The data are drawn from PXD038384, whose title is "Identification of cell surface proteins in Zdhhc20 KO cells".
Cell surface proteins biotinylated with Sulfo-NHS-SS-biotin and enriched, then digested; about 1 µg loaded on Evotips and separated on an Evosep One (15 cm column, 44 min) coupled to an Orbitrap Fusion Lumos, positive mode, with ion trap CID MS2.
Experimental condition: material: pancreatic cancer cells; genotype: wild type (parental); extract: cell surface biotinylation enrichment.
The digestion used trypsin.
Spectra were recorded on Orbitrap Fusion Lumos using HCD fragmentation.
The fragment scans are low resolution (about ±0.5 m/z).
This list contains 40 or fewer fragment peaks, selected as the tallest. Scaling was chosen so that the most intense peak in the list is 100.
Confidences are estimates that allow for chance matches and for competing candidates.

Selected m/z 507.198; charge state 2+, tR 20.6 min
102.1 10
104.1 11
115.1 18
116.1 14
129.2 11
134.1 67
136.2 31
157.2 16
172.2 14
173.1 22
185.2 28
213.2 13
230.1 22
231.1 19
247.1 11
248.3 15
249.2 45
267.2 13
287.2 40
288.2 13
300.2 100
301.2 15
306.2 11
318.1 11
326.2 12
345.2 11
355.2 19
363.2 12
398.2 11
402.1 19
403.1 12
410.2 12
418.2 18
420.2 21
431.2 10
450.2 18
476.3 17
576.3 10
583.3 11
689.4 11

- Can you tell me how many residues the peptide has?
  The peptide is 10 residues long.

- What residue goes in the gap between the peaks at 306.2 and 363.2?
  The interval measures 57.0 and matches glycine (G), residue mass 57.0.

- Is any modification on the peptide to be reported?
  No reportable modification.

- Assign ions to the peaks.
  imm. M	104.1
y1+	134.1
imm. Y	136.2
a2+	157.2
b2+	185.2
y2+	249.2
b3+	300.2
y3+	306.2
y4-H2O+	345.2
y4+	363.2
y5+	420.2
b4+	431.2
b5-H2O+	576.3
y6+	583.3

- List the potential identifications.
  LADMYGGGDD
How sure: 0.99

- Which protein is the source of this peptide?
  Cadherin-2 (Cdh2, P15116), residues 897 to 906.

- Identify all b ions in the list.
  b2, b3 and b4.

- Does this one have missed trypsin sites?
  There are none.

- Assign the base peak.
  m/z 300.2 is due to b3+, that is, the first 3 residues (LAD), charge 1+.